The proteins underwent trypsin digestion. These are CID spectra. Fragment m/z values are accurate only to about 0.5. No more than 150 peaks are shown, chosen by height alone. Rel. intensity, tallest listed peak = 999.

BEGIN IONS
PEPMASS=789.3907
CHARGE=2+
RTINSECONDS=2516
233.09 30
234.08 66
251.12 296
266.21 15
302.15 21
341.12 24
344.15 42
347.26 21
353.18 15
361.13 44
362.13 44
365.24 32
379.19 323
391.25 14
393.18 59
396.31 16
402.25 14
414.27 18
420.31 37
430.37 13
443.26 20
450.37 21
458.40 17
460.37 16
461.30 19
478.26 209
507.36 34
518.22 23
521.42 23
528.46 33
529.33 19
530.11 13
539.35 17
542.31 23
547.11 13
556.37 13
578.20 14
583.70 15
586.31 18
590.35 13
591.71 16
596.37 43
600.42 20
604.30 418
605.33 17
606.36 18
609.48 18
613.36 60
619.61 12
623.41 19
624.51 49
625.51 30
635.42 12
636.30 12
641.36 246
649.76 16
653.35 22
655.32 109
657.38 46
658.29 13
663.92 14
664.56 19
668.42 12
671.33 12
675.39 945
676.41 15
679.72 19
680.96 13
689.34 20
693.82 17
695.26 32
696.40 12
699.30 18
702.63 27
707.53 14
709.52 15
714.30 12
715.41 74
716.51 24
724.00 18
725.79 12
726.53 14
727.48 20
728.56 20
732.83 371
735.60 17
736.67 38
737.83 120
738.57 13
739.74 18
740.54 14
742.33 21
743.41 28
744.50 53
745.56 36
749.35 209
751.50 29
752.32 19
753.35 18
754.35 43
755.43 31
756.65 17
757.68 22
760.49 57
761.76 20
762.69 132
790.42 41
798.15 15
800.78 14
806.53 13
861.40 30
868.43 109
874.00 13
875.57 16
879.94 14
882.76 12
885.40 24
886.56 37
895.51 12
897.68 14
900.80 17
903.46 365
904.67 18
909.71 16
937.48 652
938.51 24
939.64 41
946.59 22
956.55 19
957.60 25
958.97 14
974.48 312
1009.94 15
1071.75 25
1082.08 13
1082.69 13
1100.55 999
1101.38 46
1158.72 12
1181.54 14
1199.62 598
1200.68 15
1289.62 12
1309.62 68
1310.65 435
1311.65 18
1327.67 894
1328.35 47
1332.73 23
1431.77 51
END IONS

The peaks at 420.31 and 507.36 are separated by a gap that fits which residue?
With a residue mass of 87.03, serine (S) matches the gap of 87.05.

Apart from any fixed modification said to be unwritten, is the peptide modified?
Yes. Modification entry: propionamide on C11.

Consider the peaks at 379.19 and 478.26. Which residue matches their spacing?
That is a gap of 99.07, so it matches valine (V) (residue mass 99.07).

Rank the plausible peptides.
LHQVYFDAPSC[Propionamide]VK, probable

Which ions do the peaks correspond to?
1100.55,y9+
675.39,y6+
1327.67,y11+
937.48,y8+
1199.62,y10+
1310.65,y11-NH3+
604.30,y5+
732.83,y12++
903.46,b7+
379.19,b3+
974.48,b8+
251.12,b2+
641.36,b5+
478.26,b4+
655.32,y11-H2O++
1309.62,y11-H2O+
613.36,a5+
1431.77,b12+
1101.38,y9+ M+1
657.38,y6-H2O+
361.13,b3-H2O+
420.31,y3+
507.36,y4+
233.09,b2-H2O+
938.51,y8+ M+1
885.40,b7-H2O+
1332.73,b11+
450.37,a4+
1311.65,y11-NH3+ M+1
605.33,y5+ M+1
1200.68,y10+ M+1
676.41,y6+ M+1

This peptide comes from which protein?
Synaptophysin (Syp, Q62277, Mus musculus), residues 77 to 89 (shared; other genes: 1).